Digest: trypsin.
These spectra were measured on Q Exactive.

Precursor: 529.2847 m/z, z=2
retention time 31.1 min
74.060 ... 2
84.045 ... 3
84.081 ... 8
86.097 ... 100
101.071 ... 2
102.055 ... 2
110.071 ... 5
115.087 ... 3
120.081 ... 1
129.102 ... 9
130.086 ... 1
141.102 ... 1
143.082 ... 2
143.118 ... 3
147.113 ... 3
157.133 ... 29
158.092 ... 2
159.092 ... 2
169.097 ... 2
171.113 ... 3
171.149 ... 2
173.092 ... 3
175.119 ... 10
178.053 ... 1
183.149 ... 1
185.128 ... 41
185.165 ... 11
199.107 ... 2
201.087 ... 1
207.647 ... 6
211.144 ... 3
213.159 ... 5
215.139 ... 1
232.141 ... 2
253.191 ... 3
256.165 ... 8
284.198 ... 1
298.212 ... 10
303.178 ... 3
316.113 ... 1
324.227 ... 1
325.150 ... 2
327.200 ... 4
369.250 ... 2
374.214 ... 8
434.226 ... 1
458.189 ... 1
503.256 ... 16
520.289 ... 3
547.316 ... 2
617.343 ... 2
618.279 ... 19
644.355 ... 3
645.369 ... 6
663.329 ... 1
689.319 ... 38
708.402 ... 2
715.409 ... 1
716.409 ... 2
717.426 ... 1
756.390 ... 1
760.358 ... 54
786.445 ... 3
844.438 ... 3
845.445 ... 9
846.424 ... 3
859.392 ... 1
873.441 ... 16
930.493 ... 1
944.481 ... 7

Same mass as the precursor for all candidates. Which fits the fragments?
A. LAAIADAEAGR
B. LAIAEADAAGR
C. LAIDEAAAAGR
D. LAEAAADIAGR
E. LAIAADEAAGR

Which one? E, LAIAADEAAGR. Match counts for b and y ions: 11 for A, 11 for B, 9 for C, 6 for D and 13 for E.

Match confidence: 99%
Annotation:
- 86.097: Imm-L/I
- 760.358: y8
- 185.128: b2
- 689.319: y7
- 157.133: a2
- 618.279: y6
- 873.441: y9
- 503.256: y5
- 298.212: b3
- 175.119: y1
- 256.165: internal AIA
- 374.214: y4
- 944.481: y10
- 327.200: internal AIAA
- 303.178: y3
- 84.045: Imm-E-H2O
- 173.092: internal EA-CO
- 115.087: internal AA-CO
- 143.082: internal AA
- 232.141: y2
- 102.055: Imm-E
- 158.092: y1-NH3
- 369.250: b4
- 316.113: internal ADE
- 201.087: internal EA